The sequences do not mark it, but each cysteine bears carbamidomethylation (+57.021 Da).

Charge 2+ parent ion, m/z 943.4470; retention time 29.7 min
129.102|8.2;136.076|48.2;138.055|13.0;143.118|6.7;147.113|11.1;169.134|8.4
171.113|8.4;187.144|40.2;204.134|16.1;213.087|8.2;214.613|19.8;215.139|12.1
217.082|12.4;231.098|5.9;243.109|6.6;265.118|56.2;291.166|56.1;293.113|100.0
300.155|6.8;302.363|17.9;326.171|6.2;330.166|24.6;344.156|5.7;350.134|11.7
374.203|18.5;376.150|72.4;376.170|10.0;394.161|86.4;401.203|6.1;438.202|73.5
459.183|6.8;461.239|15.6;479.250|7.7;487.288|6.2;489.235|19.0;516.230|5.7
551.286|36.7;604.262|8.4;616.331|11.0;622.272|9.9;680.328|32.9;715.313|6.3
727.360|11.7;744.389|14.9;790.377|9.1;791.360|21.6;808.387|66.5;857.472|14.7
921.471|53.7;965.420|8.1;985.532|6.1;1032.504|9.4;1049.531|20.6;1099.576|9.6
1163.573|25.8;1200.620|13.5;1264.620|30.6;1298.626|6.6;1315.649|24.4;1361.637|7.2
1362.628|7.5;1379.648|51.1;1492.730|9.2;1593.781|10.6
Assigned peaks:
147.113 → y1
204.134 → y2
291.166 → y3
438.202 → y4
551.286 → y5
680.328 → y6
808.387 → y7
921.471 → y8
461.239 → y8(2+)
1049.531 → y9
1163.573 → y10
1264.620 → y11
1379.648 → y12
1492.730 → y13
1593.781 → y14
293.113 → b2
394.161 → b3
622.272 → b5
965.420 → b8
129.102 → y1-H2O
374.203 → y4-CH4SO
487.288 → y5-CH4SO
616.331 → y6-CH4SO
744.389 → y7-CH4SO
790.377 → y7-H2O
791.360 → y7-NH3
857.472 → y8-CH4SO
985.532 → y9-CH4SO
1032.504 → y9-NH3
1099.576 → y10-CH4SO
1200.620 → y11-CH4SO
1315.649 → y12-CH4SO
1361.637 → y12-H2O
1362.628 → y12-NH3
376.150 → b3-H2O
489.235 → b4-H2O
604.262 → b5-H2O
265.118 → a2
187.144 → TI-CO internal
213.087 → ET-H2O internal
215.139 → TI internal
217.082 → DT internal
231.098 → ET internal
243.109 → NQ internal
330.166 → TID internal
344.156 → TNQ internal
459.183 → DTNQ internal
136.076 → imm. Y
Peptide call: YETIDTNQIQEIM[Oxidation]SGK (99%)
Precursor mass error: +1.0 ppm
Cleavages seen: 14 of 15
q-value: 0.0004
Protein match: ATP-dependent zinc metalloprotease FtsH (ftsH, A0AAN5T7W4)
Precursor neutral mass: 1884.879 Da

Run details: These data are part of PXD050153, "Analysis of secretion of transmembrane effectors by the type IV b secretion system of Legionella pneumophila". Derived from Legionella pneumophila. Protease for the digest: trypsin. How were the spectra acquired? On Q Exactive, using HCD.